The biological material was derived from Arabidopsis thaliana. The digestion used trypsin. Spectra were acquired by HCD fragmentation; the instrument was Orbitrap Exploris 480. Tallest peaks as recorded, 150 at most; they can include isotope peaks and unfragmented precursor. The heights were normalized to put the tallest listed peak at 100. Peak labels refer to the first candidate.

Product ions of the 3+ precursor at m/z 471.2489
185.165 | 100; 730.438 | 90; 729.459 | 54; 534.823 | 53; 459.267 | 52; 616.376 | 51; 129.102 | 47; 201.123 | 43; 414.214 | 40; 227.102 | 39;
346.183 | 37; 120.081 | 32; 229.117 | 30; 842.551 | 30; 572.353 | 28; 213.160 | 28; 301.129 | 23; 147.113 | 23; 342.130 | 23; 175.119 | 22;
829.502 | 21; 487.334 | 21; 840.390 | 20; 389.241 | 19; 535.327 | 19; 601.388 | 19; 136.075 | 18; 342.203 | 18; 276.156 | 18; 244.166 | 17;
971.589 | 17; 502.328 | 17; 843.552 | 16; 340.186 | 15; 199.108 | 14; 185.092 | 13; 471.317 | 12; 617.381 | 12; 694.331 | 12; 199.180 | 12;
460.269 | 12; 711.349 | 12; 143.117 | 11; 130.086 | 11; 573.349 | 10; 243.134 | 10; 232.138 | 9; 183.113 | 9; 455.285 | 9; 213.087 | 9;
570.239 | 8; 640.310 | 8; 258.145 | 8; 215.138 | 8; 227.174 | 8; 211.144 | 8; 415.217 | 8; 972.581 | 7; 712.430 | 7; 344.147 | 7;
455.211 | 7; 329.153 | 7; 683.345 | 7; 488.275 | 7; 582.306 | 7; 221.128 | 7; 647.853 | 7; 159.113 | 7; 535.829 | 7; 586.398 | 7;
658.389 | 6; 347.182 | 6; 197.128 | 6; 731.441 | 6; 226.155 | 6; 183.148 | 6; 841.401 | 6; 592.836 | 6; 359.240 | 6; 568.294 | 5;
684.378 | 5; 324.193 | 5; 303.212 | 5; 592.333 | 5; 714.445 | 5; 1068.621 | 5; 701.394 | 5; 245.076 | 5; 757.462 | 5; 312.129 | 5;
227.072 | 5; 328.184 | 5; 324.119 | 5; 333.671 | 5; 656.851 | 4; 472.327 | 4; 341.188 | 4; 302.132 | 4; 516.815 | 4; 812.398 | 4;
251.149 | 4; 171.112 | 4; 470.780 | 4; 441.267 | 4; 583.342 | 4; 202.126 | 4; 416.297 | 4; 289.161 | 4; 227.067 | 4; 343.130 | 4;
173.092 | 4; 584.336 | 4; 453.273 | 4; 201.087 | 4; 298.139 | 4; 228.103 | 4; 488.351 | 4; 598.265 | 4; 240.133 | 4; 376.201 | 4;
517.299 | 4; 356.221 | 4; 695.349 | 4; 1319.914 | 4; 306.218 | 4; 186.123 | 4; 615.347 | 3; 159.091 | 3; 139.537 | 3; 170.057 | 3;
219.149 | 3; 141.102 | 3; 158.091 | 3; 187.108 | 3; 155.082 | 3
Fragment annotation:
175.119	y1 +R
232.138	y2 +G
346.183	y3 +N
459.267	y4 +L
572.353	y5 +L
701.394	y6 +E
301.129	b2 +YH
414.214	b3 +L
640.310	b5 +PE
711.349	b6 +A
840.390	b7 +E
158.091	y1-17
329.153	y3-17
812.398	a7
136.075	imm(Y)
302.132	b2 M+1
415.217	b3 M+1
460.269	y4 M+1
841.401	b7 M+1
Candidate sequences:
* YHLPEAELLNGR, 0.99
PTMs: none | Chemical formula: C63H98N18O19 | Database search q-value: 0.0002 | Order not shown by the fragments: Y1-H2, P4-E5